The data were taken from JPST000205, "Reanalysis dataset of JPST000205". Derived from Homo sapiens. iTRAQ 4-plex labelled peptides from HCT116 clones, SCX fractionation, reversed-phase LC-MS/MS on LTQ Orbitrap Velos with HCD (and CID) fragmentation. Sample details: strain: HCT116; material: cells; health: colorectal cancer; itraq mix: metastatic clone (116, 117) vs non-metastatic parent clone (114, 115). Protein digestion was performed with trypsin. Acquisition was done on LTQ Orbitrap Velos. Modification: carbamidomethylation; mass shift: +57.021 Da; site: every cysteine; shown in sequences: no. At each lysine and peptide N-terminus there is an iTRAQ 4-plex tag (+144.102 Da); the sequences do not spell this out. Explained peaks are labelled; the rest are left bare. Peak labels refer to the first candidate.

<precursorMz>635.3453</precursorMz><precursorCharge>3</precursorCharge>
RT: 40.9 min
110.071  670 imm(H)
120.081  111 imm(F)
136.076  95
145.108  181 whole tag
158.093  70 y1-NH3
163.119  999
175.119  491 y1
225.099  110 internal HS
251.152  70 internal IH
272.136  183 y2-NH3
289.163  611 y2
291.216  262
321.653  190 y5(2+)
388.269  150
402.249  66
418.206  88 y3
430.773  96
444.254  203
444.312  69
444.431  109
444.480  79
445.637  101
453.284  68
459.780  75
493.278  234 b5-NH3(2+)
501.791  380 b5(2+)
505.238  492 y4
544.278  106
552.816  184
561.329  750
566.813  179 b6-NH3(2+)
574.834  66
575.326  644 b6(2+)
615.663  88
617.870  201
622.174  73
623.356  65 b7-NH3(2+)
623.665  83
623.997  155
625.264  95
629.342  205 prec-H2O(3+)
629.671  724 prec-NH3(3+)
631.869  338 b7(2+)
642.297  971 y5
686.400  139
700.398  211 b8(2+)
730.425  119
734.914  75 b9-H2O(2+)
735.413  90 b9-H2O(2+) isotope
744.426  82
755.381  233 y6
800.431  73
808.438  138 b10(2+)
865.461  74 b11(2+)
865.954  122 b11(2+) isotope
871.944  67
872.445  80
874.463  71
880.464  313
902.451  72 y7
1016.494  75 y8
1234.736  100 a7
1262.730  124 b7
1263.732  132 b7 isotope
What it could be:
- KRWENFIHSENR (prob. 99%)
Mods: only the fixed ones | Formula: C79[13C]6H130N26[15N]2O22 | Calculated mass: 1903.0056 Da | Precursor mass error: +4.4 ppm | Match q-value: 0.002 | Protein: Casein kinase II subunit alpha' (CSNK2A2, P19784) | Species: Homo sapiens | Order not shown by the fragments: K1-E4